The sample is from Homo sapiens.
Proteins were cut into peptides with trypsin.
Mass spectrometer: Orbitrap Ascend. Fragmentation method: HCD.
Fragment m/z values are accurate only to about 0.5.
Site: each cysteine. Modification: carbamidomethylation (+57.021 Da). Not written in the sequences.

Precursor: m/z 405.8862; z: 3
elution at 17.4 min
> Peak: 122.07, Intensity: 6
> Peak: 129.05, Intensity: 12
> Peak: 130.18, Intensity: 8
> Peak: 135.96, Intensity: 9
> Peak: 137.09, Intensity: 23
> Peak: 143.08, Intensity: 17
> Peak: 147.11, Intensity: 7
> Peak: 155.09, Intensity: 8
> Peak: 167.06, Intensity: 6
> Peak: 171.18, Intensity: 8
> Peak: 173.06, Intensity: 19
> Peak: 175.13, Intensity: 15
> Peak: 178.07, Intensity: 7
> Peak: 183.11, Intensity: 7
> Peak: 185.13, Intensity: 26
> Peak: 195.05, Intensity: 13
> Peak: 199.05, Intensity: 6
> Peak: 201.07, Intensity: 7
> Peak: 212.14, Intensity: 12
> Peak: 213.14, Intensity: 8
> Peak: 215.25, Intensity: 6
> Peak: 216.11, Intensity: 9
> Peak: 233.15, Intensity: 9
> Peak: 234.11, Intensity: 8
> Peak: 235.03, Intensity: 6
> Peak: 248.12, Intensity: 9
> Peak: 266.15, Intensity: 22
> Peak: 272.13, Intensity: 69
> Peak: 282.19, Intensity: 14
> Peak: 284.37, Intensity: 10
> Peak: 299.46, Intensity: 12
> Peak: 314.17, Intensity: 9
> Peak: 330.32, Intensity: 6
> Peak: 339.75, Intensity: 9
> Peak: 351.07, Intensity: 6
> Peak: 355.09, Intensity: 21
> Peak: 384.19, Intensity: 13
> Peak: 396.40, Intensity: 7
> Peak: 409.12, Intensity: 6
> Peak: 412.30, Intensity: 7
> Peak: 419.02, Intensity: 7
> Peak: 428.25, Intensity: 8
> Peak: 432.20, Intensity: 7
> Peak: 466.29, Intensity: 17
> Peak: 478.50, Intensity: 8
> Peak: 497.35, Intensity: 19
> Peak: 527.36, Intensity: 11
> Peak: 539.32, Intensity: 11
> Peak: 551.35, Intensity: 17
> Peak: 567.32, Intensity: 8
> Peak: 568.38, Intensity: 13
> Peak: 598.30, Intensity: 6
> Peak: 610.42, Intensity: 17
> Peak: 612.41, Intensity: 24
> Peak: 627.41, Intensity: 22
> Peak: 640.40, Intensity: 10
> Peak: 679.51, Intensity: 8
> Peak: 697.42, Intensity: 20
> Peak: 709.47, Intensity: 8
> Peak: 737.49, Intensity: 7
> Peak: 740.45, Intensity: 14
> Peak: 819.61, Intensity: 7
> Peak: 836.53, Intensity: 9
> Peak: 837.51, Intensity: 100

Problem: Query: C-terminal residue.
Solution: Residue: arginine (R).

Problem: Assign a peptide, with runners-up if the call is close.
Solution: IAGHPLAQNER[Label:13C(6)15N(4)]
ID confidence: 0.99

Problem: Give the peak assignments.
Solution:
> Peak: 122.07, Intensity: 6 ?
> Peak: 129.05, Intensity: 12 ?
> Peak: 130.18, Intensity: 8 ?
> Peak: 135.96, Intensity: 9 ?
> Peak: 137.09, Intensity: 23 ?
> Peak: 143.08, Intensity: 17 ?
> Peak: 147.11, Intensity: 7 ?
> Peak: 155.09, Intensity: 8 ?
> Peak: 167.06, Intensity: 6 ?
> Peak: 171.18, Intensity: 8 ?
> Peak: 173.06, Intensity: 19 ?
> Peak: 175.13, Intensity: 15 ?
> Peak: 178.07, Intensity: 7 ?
> Peak: 183.11, Intensity: 7 ?
> Peak: 185.13, Intensity: 26 y1 or b2
> Peak: 195.05, Intensity: 13 ?
> Peak: 199.05, Intensity: 6 ?
> Peak: 201.07, Intensity: 7 ?
> Peak: 212.14, Intensity: 12 ?
> Peak: 213.14, Intensity: 8 ?
> Peak: 215.25, Intensity: 6 ?
> Peak: 216.11, Intensity: 9 ?
> Peak: 233.15, Intensity: 9 ?
> Peak: 234.11, Intensity: 8 ?
> Peak: 235.03, Intensity: 6 ?
> Peak: 248.12, Intensity: 9 ?
> Peak: 266.15, Intensity: 22 ?
> Peak: 272.13, Intensity: 69 ?
> Peak: 282.19, Intensity: 14 ?
> Peak: 284.37, Intensity: 10 ?
> Peak: 299.46, Intensity: 12 ?
> Peak: 314.17, Intensity: 9 y2 or y5²⁺
> Peak: 330.32, Intensity: 6 ?
> Peak: 339.75, Intensity: 9 ?
> Peak: 351.07, Intensity: 6 ?
> Peak: 355.09, Intensity: 21 ?
> Peak: 384.19, Intensity: 13 ?
> Peak: 396.40, Intensity: 7 ?
> Peak: 409.12, Intensity: 6 ?
> Peak: 412.30, Intensity: 7 ?
> Peak: 419.02, Intensity: 7 ?
> Peak: 428.25, Intensity: 8 y3
> Peak: 432.20, Intensity: 7 ?
> Peak: 466.29, Intensity: 17 ?
> Peak: 478.50, Intensity: 8 ?
> Peak: 497.35, Intensity: 19 ?
> Peak: 527.36, Intensity: 11 ?
> Peak: 539.32, Intensity: 11 y4-NH3
> Peak: 551.35, Intensity: 17 ?
> Peak: 567.32, Intensity: 8 ?
> Peak: 568.38, Intensity: 13 ?
> Peak: 598.30, Intensity: 6 ?
> Peak: 610.42, Intensity: 17 ?
> Peak: 612.41, Intensity: 24 ?
> Peak: 627.41, Intensity: 22 y5
> Peak: 640.40, Intensity: 10 ?
> Peak: 679.51, Intensity: 8 ?
> Peak: 697.42, Intensity: 20 ?
> Peak: 709.47, Intensity: 8 ?
> Peak: 737.49, Intensity: 7 ?
> Peak: 740.45, Intensity: 14 y6
> Peak: 819.61, Intensity: 7 ?
> Peak: 836.53, Intensity: 9 ?
> Peak: 837.51, Intensity: 100 y7

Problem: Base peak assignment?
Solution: The peak at m/z 837.51 is assigned to y7, which represents the last 7 residues (PLAQNER), charge 1+.